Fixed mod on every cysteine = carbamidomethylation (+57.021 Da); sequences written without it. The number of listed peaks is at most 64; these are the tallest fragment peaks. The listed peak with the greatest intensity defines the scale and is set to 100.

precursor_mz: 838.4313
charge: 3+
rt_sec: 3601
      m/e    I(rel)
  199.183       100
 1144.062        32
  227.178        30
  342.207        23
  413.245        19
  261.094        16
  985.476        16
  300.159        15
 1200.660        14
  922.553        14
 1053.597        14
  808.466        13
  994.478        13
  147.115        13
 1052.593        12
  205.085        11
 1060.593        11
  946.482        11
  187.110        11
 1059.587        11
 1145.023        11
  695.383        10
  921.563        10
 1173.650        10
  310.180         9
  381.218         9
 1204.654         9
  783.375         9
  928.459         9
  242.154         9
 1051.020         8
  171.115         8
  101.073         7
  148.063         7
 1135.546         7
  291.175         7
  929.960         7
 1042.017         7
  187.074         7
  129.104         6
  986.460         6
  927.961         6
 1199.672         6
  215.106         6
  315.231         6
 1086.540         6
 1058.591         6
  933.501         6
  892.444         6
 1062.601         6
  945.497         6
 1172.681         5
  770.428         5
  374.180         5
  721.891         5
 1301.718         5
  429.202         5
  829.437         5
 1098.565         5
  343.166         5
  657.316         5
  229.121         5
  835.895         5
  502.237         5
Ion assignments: 148.06 (y1 +E), 205.09 (y2 +G), 783.38 (y7), 929.96 (y16²⁺), 994.48 (y17²⁺ +E), 1051.02 (y18²⁺ +L), 1086.54 (y19²⁺ +A), 1144.06 (y20²⁺ +D), 227.18 (b2 +LI), 342.21 (b3 +D), 413.25 (b4 +A), 1098.57 (b19²⁺), 187.07 (y2-H2O), 300.16 (y3-H2O), 985.48 (y17-H2O²⁺), 1042.02 (y18-H2O²⁺), 1135.55 (y20-NH3²⁺), 199.18 (a2), 171.12 (int. LG), 187.11 (int. DV-CO), 215.11 (int. DV), 229.12 (int. ID), 343.17 (int. DVQ), 429.20 (int. DALE), 101.07 (Imm-Q)
Proposed peptide: LIDALEDLDDVQKVYHNVDLGE
Confidence: 0.90
Modified residues: none; Calculated mass: 2512.2333 Da; Bonds covered: 9 of 21; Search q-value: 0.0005; From protein: Probable transcriptional regulatory protein RAK27_11645 (RAK27_11645, A0AAW9K3K2); Position in protein: 218-239; Stretches of unproven order: D7-Y15, H16-D19
Another precursor seems to contribute: MEIQLLQIDAELEK (2+), giving 147.12 (y1), 261.09 (b2), 374.18 (b3), 502.24 (b4), 945.50 (y8), 1058.59 (y9)

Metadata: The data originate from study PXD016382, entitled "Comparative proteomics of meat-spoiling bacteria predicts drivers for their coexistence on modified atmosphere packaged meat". The sample: material: bacterial cells; medium: meat simulation medium; time: exponential growth phase. Enzyme used for proteolysis: trypsin. Data were collected with HCD fragmentation on Q Exactive HF-X.